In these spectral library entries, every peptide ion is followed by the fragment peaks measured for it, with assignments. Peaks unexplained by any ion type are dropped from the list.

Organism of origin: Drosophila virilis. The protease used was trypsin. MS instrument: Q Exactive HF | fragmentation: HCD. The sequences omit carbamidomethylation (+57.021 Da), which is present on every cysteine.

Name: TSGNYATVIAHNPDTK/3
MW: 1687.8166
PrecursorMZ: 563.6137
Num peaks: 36
127.051 6 internal SG-H2O
129.103 50 y1-H2O
130.087 16 y1-NH3
136.076 58 imm(Y)
145.061 8 internal SG
147.113 26 y1
161.092 97 a2
171.077 22 b2-H2O
172.072 19 internal GN
189.087 41 b2
209.104 16 internal AH
228.098 20 b3-H2O
230.150 7 y2-H2O
248.161 100 y2
252.109 17 internal HN
259.104 7 internal SGN
323.145 10 internal AHN
335.135 17 internal GNY
360.153 7 b4
436.231 8 internal IAHN
442.231 6 y4-H2O
448.237 8 y8^2
460.241 54 y4
497.774 7 y9^2
548.295 18 y10^2
574.280 43 y5
583.811 7 y11^2
665.341 6 y12^2
711.344 42 y6
750.881 15 y14^2
764.367 7 y7-H2O
782.382 67 y7
895.468 58 y8
994.540 21 y9
1095.581 39 y10
1166.620 22 y11
Confidence in the match: 99%